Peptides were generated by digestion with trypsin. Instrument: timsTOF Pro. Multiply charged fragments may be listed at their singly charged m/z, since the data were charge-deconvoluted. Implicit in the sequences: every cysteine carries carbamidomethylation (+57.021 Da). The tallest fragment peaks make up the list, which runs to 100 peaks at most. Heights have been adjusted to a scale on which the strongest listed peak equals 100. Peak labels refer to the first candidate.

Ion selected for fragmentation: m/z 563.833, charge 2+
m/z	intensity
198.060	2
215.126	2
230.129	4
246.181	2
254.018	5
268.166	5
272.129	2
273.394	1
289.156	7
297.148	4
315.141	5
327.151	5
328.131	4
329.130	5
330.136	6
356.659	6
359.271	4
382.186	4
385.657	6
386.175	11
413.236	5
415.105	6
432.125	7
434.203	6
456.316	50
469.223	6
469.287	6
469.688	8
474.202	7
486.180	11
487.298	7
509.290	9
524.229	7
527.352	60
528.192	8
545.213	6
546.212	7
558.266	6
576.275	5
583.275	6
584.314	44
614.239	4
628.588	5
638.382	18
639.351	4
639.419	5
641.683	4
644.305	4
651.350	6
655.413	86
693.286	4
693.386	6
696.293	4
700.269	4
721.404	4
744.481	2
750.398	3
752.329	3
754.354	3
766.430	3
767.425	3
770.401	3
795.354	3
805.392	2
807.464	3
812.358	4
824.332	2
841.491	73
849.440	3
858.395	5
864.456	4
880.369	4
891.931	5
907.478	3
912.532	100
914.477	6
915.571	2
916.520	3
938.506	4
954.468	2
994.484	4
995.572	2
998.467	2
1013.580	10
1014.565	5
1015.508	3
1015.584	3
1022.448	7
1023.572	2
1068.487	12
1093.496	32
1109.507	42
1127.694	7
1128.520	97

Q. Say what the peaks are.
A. 246.18 y2, 359.27 y3, 456.32 y4, 527.35 y5, 655.41 y6, 841.49 y7, 912.53 y8, 1013.58 y9, 638.38 y6-17, 995.57 y9-18, 268.17 b3-18, 750.40 b7-18, 864.46 b8-17

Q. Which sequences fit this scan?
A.
* ITAWQAPIVK: 0.99

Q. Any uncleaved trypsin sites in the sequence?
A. Missed sites: 0.

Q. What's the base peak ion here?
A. That peak, m/z 912.532, is y8: the last 8 residues (AWQAPIVK), charge 1+.